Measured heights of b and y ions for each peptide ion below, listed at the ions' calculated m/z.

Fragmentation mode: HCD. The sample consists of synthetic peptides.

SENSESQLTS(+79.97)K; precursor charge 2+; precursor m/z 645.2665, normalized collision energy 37
[147.1128,11] [y1]
[217.0819,100] [b2]
[314.1112,17] [y2]
[331.1248,22] [b3]
[743.3335,26] [y6]
[959.4081,7] [y8]

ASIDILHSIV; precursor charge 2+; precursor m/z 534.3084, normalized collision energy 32
[118.0863,37] [y1]
[159.0764,51] [b2]
[272.1605,6] [b3]
[387.1874,24] [b4]
[455.2613,67] [y4]
[568.3453,28] [y5]
[681.4294,24] [y6]
[750.4145,8] [b7]
[796.4564,100] [y7]
[837.4465,31] [b8]
[909.5404,26] [y8]
[950.5306,10] [b9]
[996.5724,15] [y9]

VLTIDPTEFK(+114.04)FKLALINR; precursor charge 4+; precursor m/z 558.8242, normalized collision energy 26
[213.1598,37] [b2]
[258.1686,1] [y4²⁺]
[289.1619,3] [y2]
[293.6872,1] [y5²⁺]
[314.2074,6] [b3]
[402.2459,13] [y3]
[455.2785,3] [y10³⁺]
[515.3300,16] [y4]
[542.3184,6] [b5]
[564.3262,45] [y13³⁺]
[586.3671,14] [y5]
[602.6685,29] [y14³⁺]
[608.8799,7] [y9²⁺]
[640.3632,5] [y15³⁺]
[674.0457,43] [y16³⁺]
[682.4141,24] [y10²⁺]
[699.4512,7] [y6]
[711.7404,14] [y17³⁺]
[746.9354,20] [y11²⁺]
[797.4592,8] [y12²⁺]
[845.9856,65] [y13²⁺]
[903.4991,100] [y14²⁺]
[960.0411,6] [y15²⁺]

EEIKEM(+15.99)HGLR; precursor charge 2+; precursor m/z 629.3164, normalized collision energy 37
[175.1190,45] [y1]
[259.0925,100] [b2]
[288.2030,8] [y2]
[345.2245,38] [y3]
[372.1765,3] [b3]
[443.7318,45] [y7²⁺]
[482.2834,58] [y4]
[500.2715,31] [b4]
[564.7952,5] [y9²⁺]
[629.3141,56] [b5]
[758.3614,58] [y6]
[776.3495,3] [b6]
[886.4564,42] [y7]
[999.5404,5] [y8]

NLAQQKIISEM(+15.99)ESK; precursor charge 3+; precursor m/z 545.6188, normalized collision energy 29
[147.1128,5] [y1]
[228.1343,28] [b2]
[234.1448,10] [y2]
[299.1714,9] [b3]
[342.1954,3] [b6²⁺]
[363.1874,3] [y3]
[510.2228,6] [y4]
[540.7839,3] [y9²⁺]
[555.2885,4] [b5]
[604.8132,7] [y10²⁺]
[636.8345,1] [b11²⁺]
[639.2654,5] [y5]
[668.8425,11] [y11²⁺]
[683.3835,8] [b6]
[704.3610,100] [y12²⁺]
[726.2974,48] [y6]
[760.9031,8] [y13²⁺]
[796.4676,13] [b7]
[839.3815,34] [y7]
[952.4656,16] [y8]
[1080.5605,7] [y9]
[1208.6191,4] [y10]

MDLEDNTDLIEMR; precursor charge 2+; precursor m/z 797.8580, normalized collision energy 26
[175.1190,27] [y1]
[247.0747,67] [b2]
[306.1594,30] [y2]
[360.1588,29] [b3]
[435.2020,61] [y3]
[489.2014,13] [b4]
[548.2861,27] [y4]
[604.2283,14] [b5]
[661.3702,20] [y5]
[674.8243,33] [y11²⁺]
[776.3971,38] [y6]
[877.4448,34] [y7]
[991.4877,41] [y8]
[1106.5146,100] [y9]
[1235.5573,62] [y10]
[1348.6414,16] [y11]
[1463.6682,9] [y12]

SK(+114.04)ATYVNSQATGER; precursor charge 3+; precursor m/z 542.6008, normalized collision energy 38
[175.1190,27] [y1]
[231.6190,2] [y4²⁺]
[304.1616,2] [y2]
[330.1772,11] [b2]
[361.1830,25] [y3]
[401.2143,14] [b3]
[462.2307,58] [y4]
[483.2380,2] [b8²⁺]
[502.2620,9] [b4]
[533.2678,100] [y5]
[661.3264,30] [y6]
[665.3253,44] [b5]
[748.3584,34] [y7]
[764.3937,20] [b6]
[862.4013,30] [y8]
[878.4366,4] [b7]
[961.4697,3] [y9]
[965.4687,2] [b8]